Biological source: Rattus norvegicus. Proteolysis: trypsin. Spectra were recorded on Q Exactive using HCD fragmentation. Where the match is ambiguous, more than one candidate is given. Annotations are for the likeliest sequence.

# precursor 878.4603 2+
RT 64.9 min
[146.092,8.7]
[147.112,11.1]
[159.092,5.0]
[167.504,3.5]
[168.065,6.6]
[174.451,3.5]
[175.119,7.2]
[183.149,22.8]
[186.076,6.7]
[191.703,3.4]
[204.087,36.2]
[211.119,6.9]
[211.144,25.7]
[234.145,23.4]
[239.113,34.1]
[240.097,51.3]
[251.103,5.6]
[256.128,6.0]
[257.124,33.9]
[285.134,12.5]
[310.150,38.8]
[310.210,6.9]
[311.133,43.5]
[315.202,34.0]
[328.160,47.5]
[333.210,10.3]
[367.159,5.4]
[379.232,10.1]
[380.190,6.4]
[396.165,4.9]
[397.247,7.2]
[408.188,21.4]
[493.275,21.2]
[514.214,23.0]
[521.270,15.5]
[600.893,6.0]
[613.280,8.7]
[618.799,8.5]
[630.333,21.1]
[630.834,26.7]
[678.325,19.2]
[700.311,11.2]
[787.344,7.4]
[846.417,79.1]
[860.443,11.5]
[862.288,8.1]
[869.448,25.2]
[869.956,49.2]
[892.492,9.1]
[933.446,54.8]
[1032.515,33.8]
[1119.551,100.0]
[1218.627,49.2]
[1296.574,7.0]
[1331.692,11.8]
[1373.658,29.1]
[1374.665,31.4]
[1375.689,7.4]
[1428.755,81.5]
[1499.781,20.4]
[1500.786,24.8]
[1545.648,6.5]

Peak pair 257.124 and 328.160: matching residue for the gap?
It works out to 71.036, which fits alanine (A) (residue mass 71.037).

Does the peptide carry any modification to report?
No, none.

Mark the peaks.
{"147.112": "y1 +K", "234.145": "y2 +S", "333.210": "y3 +V", "678.325": "y6 +SEE", "846.417": "y8 +PA", "933.446": "y9 +S", "1032.515": "y10 +V", "1119.551": "y11 +S", "1218.627": "y12 +V", "1331.692": "y13 +L", "1428.755": "y14 +P", "1499.781": "y15 +A", "257.124": "b2 +QQ", "328.160": "b3 +A", "315.202": "y3-H2O", "239.113": "b2-H2O", "240.097": "b2-NH3", "310.150": "b3-H2O", "311.133": "b3-NH3", "408.188": "b4-NH3", "521.270": "b5-NH3", "892.492": "b9-H2O", "869.448": "parent-H2O^2+", "869.956": "parent-NH3^2+", "183.149": "internal PL-CO", "211.144": "internal PL", "256.128": "internal SPA", "310.210": "internal PLV", "514.214": "internal PASEE", "613.280": "internal PASEEV", "1500.786": "y15 iso1"}

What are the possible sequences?
QQAPLVSVSPASEEVSK
Est. probability: 0.99
Runners-up: none close

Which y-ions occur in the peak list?
y1, y2, y3, y6, y8, y9, y10, y11, y12, y13, y14 and y15.

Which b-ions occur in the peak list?
b2 and b3.